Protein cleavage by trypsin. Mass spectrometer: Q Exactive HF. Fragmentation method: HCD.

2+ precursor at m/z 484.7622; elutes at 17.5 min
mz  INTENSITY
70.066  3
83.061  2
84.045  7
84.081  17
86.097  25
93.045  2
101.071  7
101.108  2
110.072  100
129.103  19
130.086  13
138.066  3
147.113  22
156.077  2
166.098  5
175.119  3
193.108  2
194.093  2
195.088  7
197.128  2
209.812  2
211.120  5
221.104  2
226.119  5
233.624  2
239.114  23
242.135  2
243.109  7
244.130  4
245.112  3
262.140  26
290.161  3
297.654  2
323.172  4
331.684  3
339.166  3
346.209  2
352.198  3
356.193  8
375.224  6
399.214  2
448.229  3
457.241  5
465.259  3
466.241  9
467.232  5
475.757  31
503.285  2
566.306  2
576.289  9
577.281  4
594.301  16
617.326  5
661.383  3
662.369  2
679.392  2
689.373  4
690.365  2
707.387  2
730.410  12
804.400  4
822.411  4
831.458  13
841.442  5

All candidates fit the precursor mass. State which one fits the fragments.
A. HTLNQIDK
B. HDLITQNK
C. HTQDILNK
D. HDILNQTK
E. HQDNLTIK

Choice A, HTLNQIDK. b and y ions matched in the spectrum: 15 for A, 3 for B, 5 for C, 3 for D and 4 for E.

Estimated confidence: 0.99
Peak labels: immonium H 110.072 | parent-H2O(2+) 475.757 | y2 262.140 | immonium L/I 86.097 | b2 239.114 | y1 147.113 | y1-H2O 129.103 | immonium K-NH3 84.081 | b5 594.301 | y1-NH3 130.086 | y7 831.458 | y6 730.410 | b4 466.241 | b5-H2O 576.289 | int(LNQ) 356.193 | immonium Q-NH3 84.045 | immonium Q 101.071 | int(NQ) 243.109 | y3 375.224 | y5 617.326 | int(TLNQ) 457.241 | a2 211.120 | b6-H2O 689.373 | b7-H2O 804.400 | y2-H2O 244.130 | b7 822.411 | b4-H2O 448.229 | y2-NH3 245.112 | b3 352.198 | y4 503.285 | b6 707.387 | b2-H2O 221.104 | b4(2+) 233.624 | a6 679.392 | b5(2+) 297.654 | immonium K 101.108 | a5 566.306